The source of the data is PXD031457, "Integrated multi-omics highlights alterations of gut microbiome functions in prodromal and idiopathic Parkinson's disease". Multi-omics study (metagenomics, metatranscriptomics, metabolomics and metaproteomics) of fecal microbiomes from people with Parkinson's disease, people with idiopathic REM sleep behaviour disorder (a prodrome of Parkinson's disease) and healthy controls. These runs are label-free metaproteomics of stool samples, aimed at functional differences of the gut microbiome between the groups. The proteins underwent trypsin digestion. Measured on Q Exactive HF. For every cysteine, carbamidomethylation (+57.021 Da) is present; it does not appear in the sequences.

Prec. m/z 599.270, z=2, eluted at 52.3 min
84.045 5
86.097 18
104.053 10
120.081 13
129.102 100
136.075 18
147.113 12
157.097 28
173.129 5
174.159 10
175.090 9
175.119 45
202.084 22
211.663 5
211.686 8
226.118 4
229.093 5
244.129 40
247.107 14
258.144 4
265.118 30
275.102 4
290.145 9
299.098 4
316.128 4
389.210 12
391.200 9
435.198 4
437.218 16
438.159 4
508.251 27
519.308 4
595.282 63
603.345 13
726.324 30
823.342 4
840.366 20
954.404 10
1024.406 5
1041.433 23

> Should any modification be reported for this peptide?
No, none.

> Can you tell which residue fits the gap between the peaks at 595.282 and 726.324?
The step is 131.042; methionine (M) has residue mass 131.040 and matches it.

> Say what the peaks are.
175.119 [y1 +R]; 290.145 [y2 +D]; 437.218 [y3 +F]; 508.251 [y4 +A]; 595.282 [y5 +S]; 726.324 [y6 +M]; 840.366 [y7 +N]; 954.404 [y8 +N]; 1041.433 [y9 +S]; 157.097 [b2 +GV]; 244.129 [b3 +S]; 823.342 [y7-NH3]; 1024.406 [y9-NH3]; 226.118 [b3-H2O]; 129.102 [a2]; 202.084 [internal-SN]; 229.093 [internal-NN]; 316.128 [internal-SNN]; 104.053 [imm(M)]; 120.081 [imm(F)]

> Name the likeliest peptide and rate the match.
GVSNNMSAFDR
Certainty: 99%